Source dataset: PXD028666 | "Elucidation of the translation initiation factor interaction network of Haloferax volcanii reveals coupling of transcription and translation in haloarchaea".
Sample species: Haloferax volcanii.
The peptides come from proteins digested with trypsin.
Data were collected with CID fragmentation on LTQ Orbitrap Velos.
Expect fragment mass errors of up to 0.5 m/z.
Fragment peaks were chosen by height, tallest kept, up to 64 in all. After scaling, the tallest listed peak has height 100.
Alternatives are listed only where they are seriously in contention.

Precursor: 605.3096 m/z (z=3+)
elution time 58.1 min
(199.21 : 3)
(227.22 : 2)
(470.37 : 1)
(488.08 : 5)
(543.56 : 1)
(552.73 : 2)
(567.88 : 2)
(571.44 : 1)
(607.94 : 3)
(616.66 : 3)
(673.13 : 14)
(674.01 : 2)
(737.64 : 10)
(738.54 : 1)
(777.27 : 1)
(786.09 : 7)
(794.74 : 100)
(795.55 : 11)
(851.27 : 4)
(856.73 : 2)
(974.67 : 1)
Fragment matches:
mz,ion
974.67,y8
488.08,y8++
552.73,y9++
616.66,y10++
673.13,y11++
737.64,y12++
794.74,y13++
851.27,y14++
227.22,b2
470.37,b4
199.21,a2
Proposed sequence: LINELQEGPEEMQKR
Match confidence: 0.99
Next best: nothing close
Modifications: none; Formula: C76H128N22O27S; Theoretical neutral mass: 1812.9040 Da; Precursor mass error: +1.6 ppm; Intensity explained: 82%; Cleavages seen: 7 of 14; From protein: Elongation factor 2 (fusA, A0A558GC71); Location: 153-167; Species: Haloferax volcanii; Observed mass: 1812.907 Da; Order not fixed by the main ion series: G8-R15